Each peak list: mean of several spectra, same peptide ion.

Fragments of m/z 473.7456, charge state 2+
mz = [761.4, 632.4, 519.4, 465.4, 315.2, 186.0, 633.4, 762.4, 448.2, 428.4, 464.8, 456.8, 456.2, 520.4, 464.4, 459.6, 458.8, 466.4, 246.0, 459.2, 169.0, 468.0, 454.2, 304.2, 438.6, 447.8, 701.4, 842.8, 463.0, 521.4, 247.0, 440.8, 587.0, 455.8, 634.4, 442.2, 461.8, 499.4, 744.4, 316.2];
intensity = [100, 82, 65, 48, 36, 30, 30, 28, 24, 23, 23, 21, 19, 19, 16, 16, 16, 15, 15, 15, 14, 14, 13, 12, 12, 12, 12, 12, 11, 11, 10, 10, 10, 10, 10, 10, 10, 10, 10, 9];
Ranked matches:
1. NAELASDVK, 0.99
Mods: none
Share of listed intensity explained: 60%
Cleavages seen: 5 of 8
Residues the ladder does not order: N1-A2, S6-D7, V8-K9
Fragment matches: 169.0 -> b2-NH3, 186.0 -> b2, 246.0 -> y2, 315.2 -> b3, 428.4 -> b4, 448.2 -> y4, 464.8 -> p-H2O++, 499.4 -> b5, 519.4 -> y5, 520.4 -> y5 isotope, 632.4 -> y6, 633.4 -> y6 isotope, 701.4 -> b7, 744.4 -> y7-NH3, 761.4 -> y7, 762.4 -> y7 isotope

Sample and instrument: The biological material was derived from Danio rerio. Fragmentation technique: CID. Fragment masses are of low resolution, good to about 0.5 m/z.